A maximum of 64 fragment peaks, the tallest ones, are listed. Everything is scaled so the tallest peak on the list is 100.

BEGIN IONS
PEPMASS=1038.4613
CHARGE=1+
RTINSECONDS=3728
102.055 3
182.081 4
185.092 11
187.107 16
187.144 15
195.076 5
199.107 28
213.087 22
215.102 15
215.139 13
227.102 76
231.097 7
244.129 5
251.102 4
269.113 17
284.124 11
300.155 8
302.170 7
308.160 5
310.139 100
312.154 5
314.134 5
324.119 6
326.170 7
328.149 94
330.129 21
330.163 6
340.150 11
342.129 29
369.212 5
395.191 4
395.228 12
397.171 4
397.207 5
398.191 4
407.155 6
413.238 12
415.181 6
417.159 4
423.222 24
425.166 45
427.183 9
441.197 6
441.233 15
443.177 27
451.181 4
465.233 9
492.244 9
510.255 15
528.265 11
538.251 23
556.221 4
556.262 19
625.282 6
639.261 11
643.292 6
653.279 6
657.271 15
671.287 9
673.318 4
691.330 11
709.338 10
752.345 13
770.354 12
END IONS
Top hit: DVDPETLSY
Match confidence: secure, 99%
Error: -1.2 ppm
Explained intensity: 19%
Protein match: Exonuclease 1 (EXO1, Q9UQ84)
Measured neutral mass: 1037.454 Da
Order taken from the database: D1-V2
What each peak is:
ion	m/z
b3+	330.129
y2+	269.113
a2+	187.107
b6+	657.271
b2+	215.102
b7-H2O+	752.345
b7+	770.354
y6-H2O+	691.330
b6-H2O+	639.261
y6+	709.338
y4-H2O+	465.233
b4+	427.183
y2-H2O+	251.102
b5+	556.221
y1+	182.081
Imm-E	102.055

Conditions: Sample source (organism): Homo sapiens. The sample: strain: C8166; material: T cell line cells; treatment: uninfected; extract: HLA class I-bound peptides (W6/32 immunoprecipitation). The spectra come from peptides that were not subjected to protease digestion. Note that the instrument was Orbitrap Fusion Lumos.